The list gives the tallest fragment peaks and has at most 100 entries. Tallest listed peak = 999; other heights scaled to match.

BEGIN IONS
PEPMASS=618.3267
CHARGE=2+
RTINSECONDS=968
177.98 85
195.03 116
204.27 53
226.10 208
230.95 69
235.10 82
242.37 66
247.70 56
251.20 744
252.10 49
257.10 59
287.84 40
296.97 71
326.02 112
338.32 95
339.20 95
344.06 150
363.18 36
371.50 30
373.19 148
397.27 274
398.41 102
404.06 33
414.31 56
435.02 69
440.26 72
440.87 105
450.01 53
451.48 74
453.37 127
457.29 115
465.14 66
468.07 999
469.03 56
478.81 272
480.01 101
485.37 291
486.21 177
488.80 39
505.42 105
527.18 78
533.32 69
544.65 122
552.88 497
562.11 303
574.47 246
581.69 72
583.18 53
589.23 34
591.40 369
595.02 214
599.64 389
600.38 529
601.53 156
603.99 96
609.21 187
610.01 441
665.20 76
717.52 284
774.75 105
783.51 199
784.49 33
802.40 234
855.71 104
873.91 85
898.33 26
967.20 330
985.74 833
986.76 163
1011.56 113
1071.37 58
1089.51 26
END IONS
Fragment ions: 363.18 is y3 | 533.32 is y5 | 783.51 is y7 | 450.01 is y8(2+) | 985.74 is y9 | 562.11 is y10(2+) | 251.20 is b2 | 338.32 is b3 | 453.37 is b4 | 802.40 is b7 | 1089.51 is b10 | 609.21 is prec-H2O(2+) | 986.76 is y9+i
Interpretation: IHSDHLVASEK
How sure: secure
Modifications: none | Bond coverage: 8 of 10 | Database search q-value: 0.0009 | Protein's organism: Homo sapiens | Measured neutral mass: 1234.639 Da | Order not fixed by the main ion series: H5-L6, S9-E10

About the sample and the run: The sample under study is from Homo sapiens. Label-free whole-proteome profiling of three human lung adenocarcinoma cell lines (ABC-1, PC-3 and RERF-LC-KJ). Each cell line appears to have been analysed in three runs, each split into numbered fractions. The sample: strain: ABC-1; material: cells; health: lung adenocarcinoma. Peptides were produced with trypsin as the protease. Spectra were acquired by CID fragmentation; the instrument was LTQ Orbitrap. Fragment tolerance: 0.5 m/z.